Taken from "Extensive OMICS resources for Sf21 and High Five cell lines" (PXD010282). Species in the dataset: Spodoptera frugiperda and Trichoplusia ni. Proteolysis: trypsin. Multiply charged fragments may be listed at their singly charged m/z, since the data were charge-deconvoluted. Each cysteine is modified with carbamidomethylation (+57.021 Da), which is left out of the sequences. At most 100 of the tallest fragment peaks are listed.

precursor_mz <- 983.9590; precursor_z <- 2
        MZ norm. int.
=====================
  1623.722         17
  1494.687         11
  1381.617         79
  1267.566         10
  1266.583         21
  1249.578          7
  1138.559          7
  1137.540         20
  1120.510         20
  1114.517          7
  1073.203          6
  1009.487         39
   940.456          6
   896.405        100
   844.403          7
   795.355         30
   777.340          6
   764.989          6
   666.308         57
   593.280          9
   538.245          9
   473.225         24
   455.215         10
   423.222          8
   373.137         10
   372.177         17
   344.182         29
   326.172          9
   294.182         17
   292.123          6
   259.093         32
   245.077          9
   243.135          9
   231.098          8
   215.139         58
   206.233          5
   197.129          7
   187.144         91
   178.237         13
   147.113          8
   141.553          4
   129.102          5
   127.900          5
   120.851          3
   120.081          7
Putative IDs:
- TLEELDEQITEGADEFK, probability 99%
Modified residues: none
Formula: C84H131N19O35
Monoisotopic mass: 1965.9055 Da
Precursor mass error: -1.0 ppm
Explained intensity: 89%
Protein match: Structural maintenance of chromosomes protein (LOC113499145, A0A7E5W3U5)
Neutral mass: 1965.903 Da
Stretches of unproven order: T1-L2, G12-A13
Peaks accounted for: {"896.41": "y8+", "187.14": "a2+", "1381.62": "y12+", "215.14": "b2+", "666.31": "y6+", "1009.49": "y9+", "259.09": "internal EE", "795.36": "y7+", "344.18": "b3+", "473.23": "b4+", "1266.58": "y11+", "1120.51": "y10-NH3+", "1137.54": "y10+", "294.18": "y2+", "1623.72": "y14+", "372.18": "internal LEE", "1494.69": "y13+", "373.14": "internal DEQ", "455.22": "b4-H2O+", "243.14": "internal LE", "326.17": "b3-H2O+", "245.08": "internal DE", "538.25": "y4+", "423.22": "y3+", "147.11": "y1+", "231.10": "internal TE", "197.13": "b2-H2O+", "1249.58": "y11-NH3+", "120.08": "Imm-F", "777.34": "y7-H2O+", "129.10": "y1-H2O+"}